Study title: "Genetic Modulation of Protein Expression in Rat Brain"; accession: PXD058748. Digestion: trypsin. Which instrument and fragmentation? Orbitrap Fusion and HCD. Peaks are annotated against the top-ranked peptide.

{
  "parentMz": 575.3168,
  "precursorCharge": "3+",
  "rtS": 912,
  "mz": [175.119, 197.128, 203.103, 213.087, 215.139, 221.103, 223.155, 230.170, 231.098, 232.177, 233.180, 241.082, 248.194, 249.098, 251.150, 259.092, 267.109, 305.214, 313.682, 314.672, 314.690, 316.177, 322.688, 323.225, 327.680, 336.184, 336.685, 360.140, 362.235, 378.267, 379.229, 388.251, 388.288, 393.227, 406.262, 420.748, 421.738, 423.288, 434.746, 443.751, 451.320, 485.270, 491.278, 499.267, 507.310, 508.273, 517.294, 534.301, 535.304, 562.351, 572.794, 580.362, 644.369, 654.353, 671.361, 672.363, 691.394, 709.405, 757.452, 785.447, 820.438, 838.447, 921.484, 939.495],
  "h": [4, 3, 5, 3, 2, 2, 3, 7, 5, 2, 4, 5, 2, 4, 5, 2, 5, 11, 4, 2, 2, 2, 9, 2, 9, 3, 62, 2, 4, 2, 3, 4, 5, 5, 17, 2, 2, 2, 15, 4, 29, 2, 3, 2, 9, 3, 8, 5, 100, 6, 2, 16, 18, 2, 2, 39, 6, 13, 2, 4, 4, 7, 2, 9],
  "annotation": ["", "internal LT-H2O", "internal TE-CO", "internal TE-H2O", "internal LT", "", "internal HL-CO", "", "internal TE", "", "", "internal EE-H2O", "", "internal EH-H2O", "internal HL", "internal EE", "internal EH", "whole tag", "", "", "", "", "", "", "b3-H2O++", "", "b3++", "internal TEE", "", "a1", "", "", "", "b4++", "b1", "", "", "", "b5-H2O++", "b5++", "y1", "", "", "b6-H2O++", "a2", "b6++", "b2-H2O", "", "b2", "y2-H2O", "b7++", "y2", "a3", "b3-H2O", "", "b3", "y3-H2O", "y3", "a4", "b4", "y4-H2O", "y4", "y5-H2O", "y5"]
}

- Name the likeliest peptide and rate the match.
  (tmtpro)-TEHLTEEEK(tmtpro) (confident, 99%)

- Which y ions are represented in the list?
  y1, y2, y3, y4 and y5.

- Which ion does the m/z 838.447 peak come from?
  m/z 838.447: y4, the last 4 residues (EEEK), charge 1+.